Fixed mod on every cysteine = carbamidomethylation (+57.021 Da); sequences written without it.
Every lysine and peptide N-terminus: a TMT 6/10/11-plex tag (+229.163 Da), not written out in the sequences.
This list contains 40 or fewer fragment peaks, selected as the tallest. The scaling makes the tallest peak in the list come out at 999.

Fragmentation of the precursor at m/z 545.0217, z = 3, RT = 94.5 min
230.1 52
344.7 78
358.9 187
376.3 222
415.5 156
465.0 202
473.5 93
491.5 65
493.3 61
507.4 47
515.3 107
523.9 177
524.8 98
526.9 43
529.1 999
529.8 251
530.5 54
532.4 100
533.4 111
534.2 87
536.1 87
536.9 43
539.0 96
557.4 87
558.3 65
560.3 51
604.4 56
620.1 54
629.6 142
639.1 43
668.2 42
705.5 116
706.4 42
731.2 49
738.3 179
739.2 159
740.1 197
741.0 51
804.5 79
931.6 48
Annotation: 358.9 b2(2+) | 376.3 y1 | 415.5 b3(2+) | 465.0 b4(2+) | 491.5 y2 | 523.9 y7(2+) | 539.0 prec-H2O(3+) | 604.4 y3 | 629.6 b7(2+) | 705.5 y4 | 706.4 y4+i | 804.5 y5
Suggested sequence: KEIVTLDK, secure, 99%
Modified residues: only the fixed ones
Precursor mass error: +0.1 ppm
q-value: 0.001
Source protein: Protein phosphatase 1 regulatory subunit 29 (ELFN2, Q5R3F8)
Taxon: Homo sapiens
Observed mass: 1632.043 Da
Stretches of unproven order: none

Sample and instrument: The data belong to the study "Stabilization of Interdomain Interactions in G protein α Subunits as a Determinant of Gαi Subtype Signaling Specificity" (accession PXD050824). Sample from Homo sapiens. The proteins had been digested by trypsin. Measured on Orbitrap Fusion (CID). Fragments were measured at unit resolution, so match them within 0.5 m/z.